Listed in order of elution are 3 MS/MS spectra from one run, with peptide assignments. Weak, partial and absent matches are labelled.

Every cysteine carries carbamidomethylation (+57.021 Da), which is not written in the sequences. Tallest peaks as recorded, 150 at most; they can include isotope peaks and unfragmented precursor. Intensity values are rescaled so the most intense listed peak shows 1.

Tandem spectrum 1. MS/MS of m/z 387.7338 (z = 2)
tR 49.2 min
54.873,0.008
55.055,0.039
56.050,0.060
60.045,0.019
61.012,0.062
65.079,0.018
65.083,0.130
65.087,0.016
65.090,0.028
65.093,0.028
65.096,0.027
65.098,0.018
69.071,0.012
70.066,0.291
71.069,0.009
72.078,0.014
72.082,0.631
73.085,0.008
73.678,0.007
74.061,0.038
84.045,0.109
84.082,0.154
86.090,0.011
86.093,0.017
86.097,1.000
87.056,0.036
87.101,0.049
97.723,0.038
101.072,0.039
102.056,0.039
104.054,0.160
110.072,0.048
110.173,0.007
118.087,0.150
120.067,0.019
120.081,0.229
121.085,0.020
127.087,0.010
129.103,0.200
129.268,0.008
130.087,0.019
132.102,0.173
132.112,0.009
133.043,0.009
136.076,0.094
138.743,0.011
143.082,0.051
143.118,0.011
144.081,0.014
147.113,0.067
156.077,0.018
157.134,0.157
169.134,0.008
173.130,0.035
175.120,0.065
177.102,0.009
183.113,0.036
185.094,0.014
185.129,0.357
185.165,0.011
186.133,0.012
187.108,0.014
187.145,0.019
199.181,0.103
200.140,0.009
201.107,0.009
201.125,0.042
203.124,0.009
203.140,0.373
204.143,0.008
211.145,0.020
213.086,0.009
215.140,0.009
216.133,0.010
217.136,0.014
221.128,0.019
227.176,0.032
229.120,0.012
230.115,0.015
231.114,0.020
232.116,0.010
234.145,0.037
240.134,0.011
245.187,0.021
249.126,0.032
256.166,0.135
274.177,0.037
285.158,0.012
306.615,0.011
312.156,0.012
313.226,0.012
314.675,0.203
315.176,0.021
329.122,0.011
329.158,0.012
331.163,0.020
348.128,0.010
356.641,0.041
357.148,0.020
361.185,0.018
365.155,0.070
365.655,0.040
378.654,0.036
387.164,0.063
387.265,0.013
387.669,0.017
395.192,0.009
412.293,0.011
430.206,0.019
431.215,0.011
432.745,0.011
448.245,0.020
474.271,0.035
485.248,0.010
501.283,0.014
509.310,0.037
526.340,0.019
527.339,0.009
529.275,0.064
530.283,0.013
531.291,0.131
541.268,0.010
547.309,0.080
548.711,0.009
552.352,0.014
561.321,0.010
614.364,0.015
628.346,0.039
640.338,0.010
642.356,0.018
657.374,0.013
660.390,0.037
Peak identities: none made
Top hit: no reliable match
Observed mass: 773.453 Da

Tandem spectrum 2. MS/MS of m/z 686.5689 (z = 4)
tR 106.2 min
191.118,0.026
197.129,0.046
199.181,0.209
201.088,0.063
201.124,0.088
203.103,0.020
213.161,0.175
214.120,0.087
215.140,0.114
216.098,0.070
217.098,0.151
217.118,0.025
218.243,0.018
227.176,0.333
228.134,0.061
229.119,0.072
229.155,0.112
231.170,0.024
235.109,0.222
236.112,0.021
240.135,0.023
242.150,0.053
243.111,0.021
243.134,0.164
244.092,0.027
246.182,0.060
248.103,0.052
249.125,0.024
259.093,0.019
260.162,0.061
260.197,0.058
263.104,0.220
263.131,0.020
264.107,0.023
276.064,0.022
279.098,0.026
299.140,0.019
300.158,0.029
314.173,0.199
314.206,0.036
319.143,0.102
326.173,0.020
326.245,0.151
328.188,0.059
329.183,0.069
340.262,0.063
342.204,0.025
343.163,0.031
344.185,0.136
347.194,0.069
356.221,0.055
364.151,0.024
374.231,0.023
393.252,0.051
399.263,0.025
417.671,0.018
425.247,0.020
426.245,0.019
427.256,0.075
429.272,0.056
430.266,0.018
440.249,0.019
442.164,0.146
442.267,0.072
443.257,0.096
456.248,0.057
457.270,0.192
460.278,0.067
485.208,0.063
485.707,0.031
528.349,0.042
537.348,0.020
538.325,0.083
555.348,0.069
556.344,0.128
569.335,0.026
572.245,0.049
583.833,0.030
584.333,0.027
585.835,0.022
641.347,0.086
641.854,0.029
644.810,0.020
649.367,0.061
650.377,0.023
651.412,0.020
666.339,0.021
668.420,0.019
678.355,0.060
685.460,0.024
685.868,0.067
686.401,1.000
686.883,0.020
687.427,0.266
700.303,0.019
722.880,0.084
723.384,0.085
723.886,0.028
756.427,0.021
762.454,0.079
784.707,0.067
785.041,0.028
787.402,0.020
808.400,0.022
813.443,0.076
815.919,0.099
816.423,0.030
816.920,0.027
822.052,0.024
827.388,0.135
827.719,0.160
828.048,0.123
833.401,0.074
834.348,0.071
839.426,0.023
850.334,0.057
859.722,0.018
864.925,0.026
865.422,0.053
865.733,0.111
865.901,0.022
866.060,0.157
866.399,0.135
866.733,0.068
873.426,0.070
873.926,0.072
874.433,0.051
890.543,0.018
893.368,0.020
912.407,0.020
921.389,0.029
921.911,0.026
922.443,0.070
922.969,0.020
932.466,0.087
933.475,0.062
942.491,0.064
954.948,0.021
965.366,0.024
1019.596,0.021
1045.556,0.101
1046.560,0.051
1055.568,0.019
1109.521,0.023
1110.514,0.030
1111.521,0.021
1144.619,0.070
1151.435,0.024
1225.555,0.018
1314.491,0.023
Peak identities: 246.182 (y2+ +VK), 393.252 (y3+ +F), 197.129 (y3++), 649.367 (y5+ +QQ), 762.454 (y6+ +I), 890.543 (y7+ +K), 1019.596 (y8+ +E), 583.833 (y9++ +F), 641.347 (y10++ +D), 722.880 (y11++ +Y), 787.402 (y12++ +E), 815.919 (y13++ +G), 873.426 (y14++ +D), 954.948 (y15++ +Y), 827.388 (y20+++), 865.733 (y21+++ +D), 263.104 (b2+ +FD), 834.348 (b7+), 417.671 (b7++), 229.155 (y2-NH3+), 1151.435 (b10-H2O+), 235.109 (a2+), 364.151 (a3+), 236.112 (a2+ 13C), 264.107 (b2+ 13C), 584.333 (y9++ 13C), 641.854 (y10++ 13C), 723.384 (y11++ 13C), 723.886 (y11++ 13C2), 816.423 (y13++ 13C), 816.920 (y13++ 13C2), 827.719 (y20+++ 13C), 828.048 (y20+++ 13C2), 866.060 (y21+++ 13C), 866.399 (y21+++ 13C2), 866.733 (y21+++ 13C3), 873.926 (y14++ 13C), 874.433 (y14++ 13C2)
Top hit: FDEGRNDYDGEYDFEKIQQFVK at M+1
Match confidence: 0.99
Calculated mass: 2741.2245 Da; Observed mass: 2742.246 Da (M+1 peak); Stretches of unproven order: E3-D7, V21-K22

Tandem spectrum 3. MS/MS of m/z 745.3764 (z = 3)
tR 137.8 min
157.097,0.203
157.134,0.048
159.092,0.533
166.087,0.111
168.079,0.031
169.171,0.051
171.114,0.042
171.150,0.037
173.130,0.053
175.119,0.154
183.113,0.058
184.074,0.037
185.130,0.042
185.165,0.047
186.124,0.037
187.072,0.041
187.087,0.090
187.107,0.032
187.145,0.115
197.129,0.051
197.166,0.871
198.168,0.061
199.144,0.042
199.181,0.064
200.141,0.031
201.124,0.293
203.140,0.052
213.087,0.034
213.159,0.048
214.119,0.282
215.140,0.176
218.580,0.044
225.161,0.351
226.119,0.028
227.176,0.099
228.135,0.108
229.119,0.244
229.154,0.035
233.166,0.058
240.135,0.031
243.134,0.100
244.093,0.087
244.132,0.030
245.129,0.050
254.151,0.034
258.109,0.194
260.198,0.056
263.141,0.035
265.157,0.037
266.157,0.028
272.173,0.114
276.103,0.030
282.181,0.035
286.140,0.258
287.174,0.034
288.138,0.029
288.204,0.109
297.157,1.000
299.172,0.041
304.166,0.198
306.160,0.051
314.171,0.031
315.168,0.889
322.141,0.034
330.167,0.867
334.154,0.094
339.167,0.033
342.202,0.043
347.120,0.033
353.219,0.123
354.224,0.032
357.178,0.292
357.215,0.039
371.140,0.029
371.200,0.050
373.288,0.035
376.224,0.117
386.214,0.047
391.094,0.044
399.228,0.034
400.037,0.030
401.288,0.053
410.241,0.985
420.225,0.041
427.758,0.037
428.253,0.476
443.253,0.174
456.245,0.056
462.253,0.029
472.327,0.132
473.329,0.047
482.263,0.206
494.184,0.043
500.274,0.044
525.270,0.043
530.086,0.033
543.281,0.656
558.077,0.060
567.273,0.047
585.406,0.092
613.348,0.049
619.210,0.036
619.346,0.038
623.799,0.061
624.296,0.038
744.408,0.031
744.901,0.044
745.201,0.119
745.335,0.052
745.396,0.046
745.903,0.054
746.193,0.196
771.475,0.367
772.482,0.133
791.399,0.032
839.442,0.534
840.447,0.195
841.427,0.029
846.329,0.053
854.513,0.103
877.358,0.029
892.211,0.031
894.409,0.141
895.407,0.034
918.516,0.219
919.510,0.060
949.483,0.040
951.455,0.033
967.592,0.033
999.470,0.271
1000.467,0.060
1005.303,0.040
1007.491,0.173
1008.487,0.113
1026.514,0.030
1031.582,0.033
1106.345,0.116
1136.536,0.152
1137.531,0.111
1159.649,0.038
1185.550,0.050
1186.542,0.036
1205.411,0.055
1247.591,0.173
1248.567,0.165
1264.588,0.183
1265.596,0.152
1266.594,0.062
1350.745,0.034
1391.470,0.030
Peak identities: 175.119 (y1+ +R), 288.204 (y2+ +L), 401.288 (y3+ +L), 472.327 (y4+ +A), 585.406 (y5+ +L), 771.475 (y7+ +GE), 918.516 (y8+ +M(ox)), 1031.582 (y9+ +L), 1159.649 (y10+ +Q), 229.119 (b2+ +VE), 357.178 (b3+ +Q), 456.245 (b4+ +V), 846.329 (b7+ +CDD), 854.513 (y8-CH4SO+), 967.592 (y9-CH4SO+), 339.167 (b3-H2O+), 201.124 (a2+), 428.253 (a4+), 473.329 (y4+ 13C), 772.482 (y7+ 13C)
Top hit: VEQVCDDLDQLM(ox)GELALLR at M+1
Match confidence: 0.90
Calculated mass: 2232.0766 Da; Observed mass: 2233.107 Da (M+1 peak); Stretches of unproven order: V1-E2, C5-D7, L8-D9, G13-E14

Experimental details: Organism(s): Nematostella vectensis. Conditions of this sample: material: whole polyps (3 females pooled); strain: North Carolina population; treatment: control (20 °C, normal conditions). The proteins underwent trypsin digestion. The instrument was Q Exactive, and the fragmentation method was HCD.